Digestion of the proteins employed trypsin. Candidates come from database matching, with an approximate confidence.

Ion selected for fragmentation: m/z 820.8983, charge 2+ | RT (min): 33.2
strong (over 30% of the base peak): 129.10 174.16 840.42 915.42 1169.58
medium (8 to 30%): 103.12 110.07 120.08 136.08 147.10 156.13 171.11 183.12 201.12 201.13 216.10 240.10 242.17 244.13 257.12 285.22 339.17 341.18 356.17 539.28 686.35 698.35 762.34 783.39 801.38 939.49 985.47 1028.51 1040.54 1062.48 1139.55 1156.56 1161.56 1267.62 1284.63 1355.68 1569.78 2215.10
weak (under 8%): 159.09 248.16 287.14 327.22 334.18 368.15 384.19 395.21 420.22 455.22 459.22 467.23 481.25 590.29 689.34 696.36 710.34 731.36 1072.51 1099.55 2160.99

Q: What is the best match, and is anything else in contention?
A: EVQQQINDFGSFTK (0.99)

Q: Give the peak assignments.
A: 120.08 imm(F) | 201.12 a2 | 248.16 y2 | 339.17 b3-H2O | 467.23 b4-H2O | 539.28 y5 | 686.35 y6 | 801.38 y7 | 840.42 b7 | 915.42 y8 | 1028.51 y9 | 1139.55 y10-NH3 | 1156.56 y10 | 1284.63 y11

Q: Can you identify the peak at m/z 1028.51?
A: That's y9 at m/z 1028.51, in other words the last 9 residues (INDFGSFTK), charge 1+.

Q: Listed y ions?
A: y2, y5, y6, y7, y8, y9, y10 and y11.